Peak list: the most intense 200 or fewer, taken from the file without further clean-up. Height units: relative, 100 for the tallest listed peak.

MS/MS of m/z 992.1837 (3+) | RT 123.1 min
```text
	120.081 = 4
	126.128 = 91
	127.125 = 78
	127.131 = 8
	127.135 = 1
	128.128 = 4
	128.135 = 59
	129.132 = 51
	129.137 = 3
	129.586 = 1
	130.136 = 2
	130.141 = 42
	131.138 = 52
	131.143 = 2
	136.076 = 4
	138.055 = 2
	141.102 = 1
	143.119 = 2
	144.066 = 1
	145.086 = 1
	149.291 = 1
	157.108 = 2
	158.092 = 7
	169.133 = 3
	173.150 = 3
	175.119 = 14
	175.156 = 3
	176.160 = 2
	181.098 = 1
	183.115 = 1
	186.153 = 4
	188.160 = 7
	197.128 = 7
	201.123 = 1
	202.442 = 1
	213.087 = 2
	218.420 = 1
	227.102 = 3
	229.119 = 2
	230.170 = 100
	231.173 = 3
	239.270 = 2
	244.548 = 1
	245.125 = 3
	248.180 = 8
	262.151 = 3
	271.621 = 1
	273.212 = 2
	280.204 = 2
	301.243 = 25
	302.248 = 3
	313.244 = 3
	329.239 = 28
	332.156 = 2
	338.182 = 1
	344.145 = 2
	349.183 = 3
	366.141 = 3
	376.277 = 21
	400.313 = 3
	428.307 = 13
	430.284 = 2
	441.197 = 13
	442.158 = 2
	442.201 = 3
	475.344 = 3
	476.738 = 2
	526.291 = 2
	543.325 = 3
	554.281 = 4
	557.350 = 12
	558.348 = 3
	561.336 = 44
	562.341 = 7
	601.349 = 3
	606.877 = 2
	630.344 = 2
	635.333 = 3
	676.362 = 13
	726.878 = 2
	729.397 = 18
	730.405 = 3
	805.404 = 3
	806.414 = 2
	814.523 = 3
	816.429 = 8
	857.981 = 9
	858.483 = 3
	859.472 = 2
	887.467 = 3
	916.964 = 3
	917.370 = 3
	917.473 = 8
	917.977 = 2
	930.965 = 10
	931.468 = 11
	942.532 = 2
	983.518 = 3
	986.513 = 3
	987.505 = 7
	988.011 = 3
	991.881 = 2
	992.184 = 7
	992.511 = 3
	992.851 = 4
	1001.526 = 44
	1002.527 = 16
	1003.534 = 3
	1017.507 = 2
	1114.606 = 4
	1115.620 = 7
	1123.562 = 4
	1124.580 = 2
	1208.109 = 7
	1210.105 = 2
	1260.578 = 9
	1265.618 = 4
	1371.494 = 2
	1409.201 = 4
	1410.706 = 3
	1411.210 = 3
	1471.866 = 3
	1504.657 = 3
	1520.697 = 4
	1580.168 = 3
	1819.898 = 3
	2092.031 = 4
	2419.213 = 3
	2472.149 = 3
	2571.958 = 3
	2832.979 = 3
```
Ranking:
1) (tmt)-VVEGDSAEEDENK(tmt)LPVEDIVSSR (confidence 99%)
Mods: a TMT 6/10/11-plex tag on the N-terminus and a TMT 6/10/11-plex tag on K13; Formula: C120[13C]8H210N30[15N]2O48; Intensity explained: 82%; Observed mass: 2973.529 Da
Matched peaks: tag reporter = 126.128, tag reporter = 127.125, tag reporter = 127.131, tag reporter = 127.135, tag reporter = 128.128, tag reporter = 128.135, tag reporter = 129.132, tag reporter = 129.137, tag reporter = 130.136, tag reporter = 130.141, tag reporter = 131.138, tag reporter = 131.143, y1-H2O = 157.108, y1-NH3 = 158.092, int(PV-CO) = 169.133, y1 = 175.119, int(PV) = 197.128, int(VE-CO) = 201.123, int(VE) = 229.119, cleaved tag = 230.170, cleaved tag M+1 = 231.173, y2-NH3 = 245.125, y2 = 262.151, a1 = 301.243, a1 M+1 = 302.248, b1 = 329.239, y3-NH3 = 332.156, int(VED) = 344.145, y3 = 349.183, a2 = 400.313, b2 = 428.307, int(PVED) = 441.197, int(PVED) M+1 = 442.201, y5-H2O = 543.325, int(PVEDI) = 554.281, b3 = 557.350, b3 M+1 = 558.348, y5 = 561.336, y5 M+1 = 562.341, int(ENK(tmt)) = 601.349, y6 = 676.362, b5 = 729.397, b5 M+1 = 730.405, y7 = 805.404, y7 M+1 = 806.414, b6 = 816.429, y13++ = 857.981, y13++ M+1 = 858.483, a7 = 859.472, b7 = 887.467, b13++ = 930.965, b13++ M+1 = 931.468, y9-H2O = 983.518, parent-NH3+++ = 986.513, b14++ = 987.505, b14++ M+1 = 988.011, parent+++ = 992.184, parent+++ M+1 = 992.511, parent+++ M+2 = 992.851, y9 = 1001.526, y9 M+1 = 1002.527, y9 M+2 = 1003.534, y10 = 1114.606, y18++ = 1123.562, b10 = 1260.578, y11 = 1471.866

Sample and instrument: Organism: Arabidopsis thaliana. The study asks how the thylakoid kinase STN7 affects leaf senescence in Arabidopsis. Thylakoid membrane proteomes and phosphoproteomes from wild type and stn7 mutant leaves across senescence were compared using 6-plex TMT labelling, with all conditions mixed in each run. Experimental condition: material: leaf thylakoid membrane; extract: phosphopeptides (Fe3+-NTA IMAC enrichment); fraction: 03. enzyme=trypsin. Which instrument? Q Exactive.